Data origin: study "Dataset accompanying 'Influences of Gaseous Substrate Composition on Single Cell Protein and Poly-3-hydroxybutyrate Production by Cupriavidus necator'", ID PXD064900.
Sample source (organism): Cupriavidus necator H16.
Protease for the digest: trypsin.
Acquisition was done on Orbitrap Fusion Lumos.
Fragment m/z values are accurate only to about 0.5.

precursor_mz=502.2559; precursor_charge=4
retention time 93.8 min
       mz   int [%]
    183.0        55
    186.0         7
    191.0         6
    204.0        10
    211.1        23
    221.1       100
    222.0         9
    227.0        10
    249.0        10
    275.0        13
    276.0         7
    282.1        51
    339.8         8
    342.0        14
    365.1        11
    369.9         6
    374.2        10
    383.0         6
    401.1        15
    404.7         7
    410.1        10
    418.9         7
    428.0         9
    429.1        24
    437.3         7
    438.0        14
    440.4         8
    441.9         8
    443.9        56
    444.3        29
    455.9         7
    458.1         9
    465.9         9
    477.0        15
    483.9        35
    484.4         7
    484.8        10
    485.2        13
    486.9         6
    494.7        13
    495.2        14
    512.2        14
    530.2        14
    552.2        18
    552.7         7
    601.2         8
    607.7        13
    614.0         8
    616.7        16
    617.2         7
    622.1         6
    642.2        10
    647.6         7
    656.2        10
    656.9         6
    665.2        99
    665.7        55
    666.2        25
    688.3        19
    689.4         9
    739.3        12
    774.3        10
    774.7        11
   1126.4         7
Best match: TFPLAFPEDYHGKEVAGK 0.99
Mods: none
Calculated mass: 2004.9945 Da
Error: -0.0 ppm
Matched intensity: 42%
Bonds covered: 10 of 17
Source protein: Trigger factor (tig, Q0KBK5)
Residues: 224-241
Protein's organism: Cupriavidus necator
Order not shown by the fragments: T1-F2, P3-L4, Y10-E14, G17-K18
Fragment assignments: {"221.1": "a(2)", "665.2": "y(12)(2+)", "443.9": "y(12)(3+)", "688.3": "y(7) or b(12)(2+)", "552.2": "y(10)(2+)", "616.7": "y(11)(2+)", "512.2": "b(5)-18", "530.2": "b(5)", "495.2": "y(9)(2+)", "275.0": "y(3)", "607.7": "y(11)-18(2+)", "485.2": "y(5)-18", "739.3": "y(13)(2+)", "774.7": "y(14)(2+)", "204.0": "y(2)", "374.2": "y(4)", "249.0": "b(2)", "186.0": "y(2)-18"}